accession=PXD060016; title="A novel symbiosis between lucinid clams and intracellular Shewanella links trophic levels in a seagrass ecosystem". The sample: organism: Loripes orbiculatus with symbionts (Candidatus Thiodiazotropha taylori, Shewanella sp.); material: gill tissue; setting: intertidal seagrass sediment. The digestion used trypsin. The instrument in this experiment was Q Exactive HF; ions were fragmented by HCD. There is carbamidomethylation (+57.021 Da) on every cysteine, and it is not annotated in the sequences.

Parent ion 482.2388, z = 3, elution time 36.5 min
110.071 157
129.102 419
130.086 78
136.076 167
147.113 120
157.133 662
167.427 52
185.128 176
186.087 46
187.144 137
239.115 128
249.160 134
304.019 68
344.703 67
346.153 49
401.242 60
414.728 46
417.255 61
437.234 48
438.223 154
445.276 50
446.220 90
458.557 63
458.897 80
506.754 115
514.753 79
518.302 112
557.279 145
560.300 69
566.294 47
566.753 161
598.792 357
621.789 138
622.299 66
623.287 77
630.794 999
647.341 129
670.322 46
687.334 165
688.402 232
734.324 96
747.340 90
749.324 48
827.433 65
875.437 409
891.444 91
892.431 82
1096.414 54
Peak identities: y1 (147.113) | y4 (417.255) | y5 (518.302) | y6 (647.341) | y8 (875.437) | y8 2+ (438.223) | y9 2+ (506.754) | y10 2+ (557.279) | y11 2+ (630.794) | y12 2+ (687.334) | y12 3+ (458.557) | b2 (185.128) | y1-H2O (129.102) | y1-NH3 (130.086) | y11-CH4SO 2+ (598.792) | y11-H2O 2+ (621.789) | a2 (157.133) | TH internal (239.115) | immonium H (110.071)
Top hit: ALM(ox)THPMETGGRK
Confidence: 99%
Chemical formula: C59H101N19O19S2 | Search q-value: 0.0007 | Protein: Thiosulfate oxidation carrier complex protein SoxZ (soxZ, A0A9E4U2B4) | Measured neutral mass: 1443.695 Da